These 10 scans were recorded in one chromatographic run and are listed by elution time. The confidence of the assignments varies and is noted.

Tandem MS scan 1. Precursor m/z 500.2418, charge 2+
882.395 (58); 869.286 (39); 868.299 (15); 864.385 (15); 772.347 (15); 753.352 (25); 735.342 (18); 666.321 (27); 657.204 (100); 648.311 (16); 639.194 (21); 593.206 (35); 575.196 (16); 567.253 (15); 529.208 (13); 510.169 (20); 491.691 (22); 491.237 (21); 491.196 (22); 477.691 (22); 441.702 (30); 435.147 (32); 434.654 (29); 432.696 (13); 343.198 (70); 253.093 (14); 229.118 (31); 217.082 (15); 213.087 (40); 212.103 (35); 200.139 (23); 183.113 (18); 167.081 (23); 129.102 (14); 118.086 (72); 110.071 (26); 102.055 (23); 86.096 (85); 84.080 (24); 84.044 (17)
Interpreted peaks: 84.044 immonium E-H2O, 86.096 immonium L/I, 102.055 immonium E, 110.071 immonium H, 118.086 y1, 200.139 a2, 217.082 int SE, 229.118 y2-H2O, 253.093 int DH, 432.696 b8-H2O²⁺, 441.702 b8²⁺, 491.237 precursor-H2O²⁺, 567.253 b5, 648.311 b6-H2O, 666.321 b6, 735.342 b7-H2O, 753.352 b7, 772.347 y7, 864.385 b8-H2O, 882.395 b8
Peptide: NLDHSVSEV (near certain)
Precursor neutral mass: 998.469 Da

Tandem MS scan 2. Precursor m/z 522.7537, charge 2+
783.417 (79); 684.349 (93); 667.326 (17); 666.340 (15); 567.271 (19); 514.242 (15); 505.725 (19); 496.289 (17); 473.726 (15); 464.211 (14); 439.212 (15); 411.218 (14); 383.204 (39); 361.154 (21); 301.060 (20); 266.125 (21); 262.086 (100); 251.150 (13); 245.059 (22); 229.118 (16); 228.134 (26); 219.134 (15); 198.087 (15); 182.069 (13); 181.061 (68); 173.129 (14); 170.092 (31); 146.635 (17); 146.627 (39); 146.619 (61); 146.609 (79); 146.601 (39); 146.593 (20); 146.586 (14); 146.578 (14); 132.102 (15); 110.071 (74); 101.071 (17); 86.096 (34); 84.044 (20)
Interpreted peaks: 84.044 immonium Q-NH3, 86.096 immonium L/I, 101.071 immonium Q, 110.071 immonium H, 198.087 b2-CH4SO, 228.134 y2-H2O, 229.118 y2-NH3, 245.059 b2-NH3, 251.150 int LH, 262.086 b2, 266.125 int HQ, 361.154 b3, 383.204 y3, 439.212 int GMLH, 464.211 b8²⁺, 496.289 y4, 514.242 precursor-NH3²⁺, 667.326 y6-NH3, 684.349 y6, 783.417 y7
Peptide: NM[Oxidation]VGMLHQV (near certain)
Precursor neutral mass: 1043.493 Da

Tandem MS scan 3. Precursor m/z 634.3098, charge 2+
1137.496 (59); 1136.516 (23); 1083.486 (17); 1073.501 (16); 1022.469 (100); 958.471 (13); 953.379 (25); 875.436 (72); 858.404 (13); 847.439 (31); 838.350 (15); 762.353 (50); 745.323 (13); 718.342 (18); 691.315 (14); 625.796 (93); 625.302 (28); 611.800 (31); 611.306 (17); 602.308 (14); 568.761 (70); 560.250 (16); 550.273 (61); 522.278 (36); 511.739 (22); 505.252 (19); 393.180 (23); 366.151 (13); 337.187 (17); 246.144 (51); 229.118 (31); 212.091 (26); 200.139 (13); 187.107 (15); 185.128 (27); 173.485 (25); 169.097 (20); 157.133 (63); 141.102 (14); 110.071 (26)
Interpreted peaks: 110.071 immonium H, 157.133 a2, 185.128 b2, 229.118 y2-NH3, 246.144 y2, 366.151 int NNH, 393.180 y3, 511.739 b9²⁺, 522.278 a5, 550.273 b5, 560.250 b10-NH3²⁺, 568.761 b10²⁺, 602.308 precursor-CH4SO²⁺, 625.302 precursor-H2O²⁺, 625.796 precursor-NH3²⁺, 718.342 y6, 745.323 b7-NH3, 762.353 b7, 847.439 a8, 858.404 b8-NH3, 875.436 b8, 958.471 b9-CH4SO, 1022.469 b9, 1083.486 y9, 1136.516 b10
Peptide: ALNNHPDIM[Oxidation]NL (near certain)
Precursor neutral mass: 1266.605 Da

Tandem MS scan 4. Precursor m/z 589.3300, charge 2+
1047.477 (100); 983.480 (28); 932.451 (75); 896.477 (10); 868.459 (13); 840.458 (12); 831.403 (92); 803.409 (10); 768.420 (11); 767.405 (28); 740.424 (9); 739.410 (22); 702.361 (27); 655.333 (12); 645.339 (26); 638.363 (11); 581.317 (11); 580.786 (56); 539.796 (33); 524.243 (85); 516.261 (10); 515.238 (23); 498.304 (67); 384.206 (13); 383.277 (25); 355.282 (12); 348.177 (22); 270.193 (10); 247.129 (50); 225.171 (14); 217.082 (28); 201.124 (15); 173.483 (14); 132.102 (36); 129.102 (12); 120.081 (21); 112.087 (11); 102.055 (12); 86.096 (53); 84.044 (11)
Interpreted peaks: 84.044 immonium E-H2O, 86.096 immonium L/I, 102.055 immonium E, 112.087 immonium R-NH3, 120.081 immonium F, 516.261 b4, 655.333 b5-NH3, 768.420 b6-NH3, 896.477 b7-NH3
Peptide: RMVERIQFV (toss-up)
Precursor neutral mass: 1176.645 Da
Probable second peptide in the scan: RLLDM[Oxidation]GETDL/2 at m/z 589.79, with 132.102 y1, 247.129 y2, 270.193 b2, 348.177 y3, 383.277 b3, 498.304 b4, 645.339 b5, 702.361 b6, 831.403 b7, 932.451 b8, 1047.477 b9

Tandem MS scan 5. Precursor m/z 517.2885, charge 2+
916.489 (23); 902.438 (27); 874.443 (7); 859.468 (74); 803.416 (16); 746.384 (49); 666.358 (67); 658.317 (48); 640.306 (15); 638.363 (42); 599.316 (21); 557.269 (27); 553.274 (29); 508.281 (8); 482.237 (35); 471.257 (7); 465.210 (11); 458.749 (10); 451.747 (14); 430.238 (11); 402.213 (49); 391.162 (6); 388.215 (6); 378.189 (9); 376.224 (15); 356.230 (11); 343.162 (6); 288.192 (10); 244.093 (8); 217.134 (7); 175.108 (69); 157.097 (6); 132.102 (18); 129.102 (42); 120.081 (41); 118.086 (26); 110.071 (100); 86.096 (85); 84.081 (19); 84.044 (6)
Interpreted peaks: 84.044 immonium Q-NH3, 84.081 immonium K-NH3, 86.096 immonium L/I, 118.086 y1, 120.081 immonium F, 157.097 y2-H2O, 175.108 y2, 244.093 int DQ, 288.192 y3, 343.162 int QVD, 356.230 b3, 391.162 int DQF, 430.238 b7²⁺, 458.749 b8²⁺, 471.257 b4, 508.281 precursor-H2O²⁺, 599.316 b5, 746.384 b6, 859.468 b7, 916.489 b8
Peptide: KQVDQFLGV (near certain)
Precursor neutral mass: 1032.562 Da
Probable second peptide in the scan: RVGEDTPFL/2 at m/z 517.27, with 132.102 y1, 376.224 y3, 557.269 b5, 658.317 b6, 902.438 b8

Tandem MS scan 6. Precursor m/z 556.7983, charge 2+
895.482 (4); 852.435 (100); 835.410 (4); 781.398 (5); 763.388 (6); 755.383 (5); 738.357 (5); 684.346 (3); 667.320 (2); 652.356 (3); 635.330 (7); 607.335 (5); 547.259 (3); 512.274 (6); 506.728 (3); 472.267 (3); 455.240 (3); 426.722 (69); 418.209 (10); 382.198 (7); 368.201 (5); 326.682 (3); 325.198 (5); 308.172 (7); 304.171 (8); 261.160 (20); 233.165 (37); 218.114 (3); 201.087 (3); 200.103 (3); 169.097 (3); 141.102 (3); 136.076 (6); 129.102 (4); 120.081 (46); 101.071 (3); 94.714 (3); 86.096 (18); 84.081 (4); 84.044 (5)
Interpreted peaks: 84.044 immonium Q-NH3, 86.096 immonium L/I, 101.071 immonium Q, 120.081 immonium F, 136.076 immonium Y, 141.102 int PA-CO, 169.097 int PA, 200.103 y2-H2O, 201.087 y2-NH3, 218.114 y2, 233.165 a2, 261.160 b2, 325.198 int PAR, 418.209 y7-NH3²⁺, 426.722 y7²⁺, 472.267 int PARF, 512.274 b8²⁺, 635.330 int PARFY, 667.320 y5-NH3, 684.346 y5, 738.357 y6-NH3, 755.383 y6, 763.388 int PARFYQ, 835.410 y7-NH3, 852.435 y7, 895.482 b7
Peptide: FLPARFYQA (near certain)
Precursor neutral mass: 1111.582 Da

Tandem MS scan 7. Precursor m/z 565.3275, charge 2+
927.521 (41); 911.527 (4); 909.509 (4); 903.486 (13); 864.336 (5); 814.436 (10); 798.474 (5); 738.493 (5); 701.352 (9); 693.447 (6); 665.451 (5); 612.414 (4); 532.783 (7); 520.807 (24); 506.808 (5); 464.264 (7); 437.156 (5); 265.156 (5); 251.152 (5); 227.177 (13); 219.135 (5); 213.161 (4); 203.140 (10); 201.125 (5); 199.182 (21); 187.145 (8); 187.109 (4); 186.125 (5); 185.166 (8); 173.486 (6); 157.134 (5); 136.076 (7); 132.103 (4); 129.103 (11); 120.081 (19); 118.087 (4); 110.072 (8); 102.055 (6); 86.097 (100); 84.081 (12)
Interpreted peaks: 84.081 immonium K-NH3, 86.097 immonium L/I, 102.055 immonium E, 186.125 int GK, 199.182 a2, 201.125 int SL, 203.140 y2, 227.177 b2, 464.264 b9²⁺, 520.807 b10²⁺, 612.414 b6, 798.474 b8, 903.486 y9, 909.509 b9-H2O, 927.521 b9
Peptide: ILGKSLADELA (near certain)
Precursor neutral mass: 1128.640 Da

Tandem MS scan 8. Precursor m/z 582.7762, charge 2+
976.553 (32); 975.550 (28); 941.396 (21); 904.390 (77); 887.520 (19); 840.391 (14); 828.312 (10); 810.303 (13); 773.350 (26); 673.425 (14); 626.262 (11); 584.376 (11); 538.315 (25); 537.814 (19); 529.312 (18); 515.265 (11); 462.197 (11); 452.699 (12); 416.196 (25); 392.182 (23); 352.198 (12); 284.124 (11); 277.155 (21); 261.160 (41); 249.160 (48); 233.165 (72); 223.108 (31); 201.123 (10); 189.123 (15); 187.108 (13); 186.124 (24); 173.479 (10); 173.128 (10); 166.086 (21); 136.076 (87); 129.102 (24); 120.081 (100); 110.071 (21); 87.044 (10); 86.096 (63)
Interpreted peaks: 86.096 immonium L/I, 110.071 immonium H, 120.081 immonium F, 233.165 a2, 261.160 b2, 352.198 y3-CH4SO, 416.196 y3, 452.699 y7²⁺, 515.265 y4, 773.350 y6, 840.391 y7-CH4SO, 904.390 y7
Peptide: FLMEEVHM[Oxidation]I (near certain)
Precursor neutral mass: 1163.538 Da
Probable second peptide in the scan: YLDVSVGKIVA/2 at m/z 582.34, with 189.123 y2, 277.155 b2, 392.182 b3, 673.425 y7, 887.520 y9, 975.550 b9

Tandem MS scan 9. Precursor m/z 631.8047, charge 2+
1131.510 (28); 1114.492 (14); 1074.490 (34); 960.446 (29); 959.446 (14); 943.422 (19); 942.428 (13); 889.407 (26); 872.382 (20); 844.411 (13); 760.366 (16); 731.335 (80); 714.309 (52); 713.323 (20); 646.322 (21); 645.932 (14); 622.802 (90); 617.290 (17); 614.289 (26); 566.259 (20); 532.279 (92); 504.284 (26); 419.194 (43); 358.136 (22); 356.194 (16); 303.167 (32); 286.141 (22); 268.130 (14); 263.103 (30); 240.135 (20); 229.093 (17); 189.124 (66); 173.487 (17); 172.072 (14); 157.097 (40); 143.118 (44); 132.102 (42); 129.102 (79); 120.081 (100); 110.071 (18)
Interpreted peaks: 120.081 immonium F, 129.102 a2, 132.102 y1, 157.097 b2, 172.072 int NG, 189.124 y2, 229.093 int NN, 263.103 int FD, 286.141 y3-NH3, 303.167 y3, 356.194 y4-H2O, 358.136 int NNE, 419.194 b4, 504.284 a5, 532.279 b5, 617.290 y6, 622.802 precursor-H2O²⁺, 646.322 b6, 713.323 y7-H2O, 714.309 y7-NH3, 731.335 y7, 760.366 b7, 844.411 y8, 872.382 b8-NH3, 889.407 b8, 942.428 b9-H2O, 943.422 b9-NH3, 959.446 y9, 960.446 b9, 1074.490 b10, 1114.492 b11-NH3, 1131.510 b11
Peptide: GVFDINNEANGI (near certain)
Precursor neutral mass: 1261.595 Da

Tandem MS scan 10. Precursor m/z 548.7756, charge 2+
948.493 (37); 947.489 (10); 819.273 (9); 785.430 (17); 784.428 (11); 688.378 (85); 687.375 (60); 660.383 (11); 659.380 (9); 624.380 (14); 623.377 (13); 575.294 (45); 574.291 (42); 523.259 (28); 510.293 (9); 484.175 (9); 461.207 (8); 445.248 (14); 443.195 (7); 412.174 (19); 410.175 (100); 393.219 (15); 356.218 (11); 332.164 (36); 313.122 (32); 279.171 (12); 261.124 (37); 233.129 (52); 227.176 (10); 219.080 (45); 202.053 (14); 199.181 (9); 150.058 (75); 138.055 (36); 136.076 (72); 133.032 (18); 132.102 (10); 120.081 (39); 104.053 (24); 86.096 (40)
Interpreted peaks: 86.096 immonium L/I, 104.053 immonium M, 136.076 immonium Y, 150.058 y1, 199.181 int LL-CO, 219.080 b2, 227.176 int LL, 233.129 int PY-CO, 261.124 int PY, 313.122 y2, 332.164 b3, 356.218 int LLE, 410.175 y3, 445.248 b4, 510.293 b5-CH4SO, 523.259 y4, 574.291 b5, 623.377 b6-CH4SO, 659.380 a6, 687.375 b6, 784.428 b7, 947.489 b8
Peptide: AM[Oxidation]LLEIPYM (near certain)
Precursor neutral mass: 1095.537 Da

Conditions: Sample origin: Homo sapiens. Sample conditions: run type: fraction series; strain: SK-N-MC expressing HLA-A*02:01; material: cells; health: Ewing sarcoma; treatment: interferon gamma; dose: 100 IU/mL; time: 24 h; extract: HLA class I peptides (bb7.2 immunoprecipitation); fraction: 2. The samples were not digested with a protease. Fragmentation by HCD; spectra measured on Orbitrap Fusion.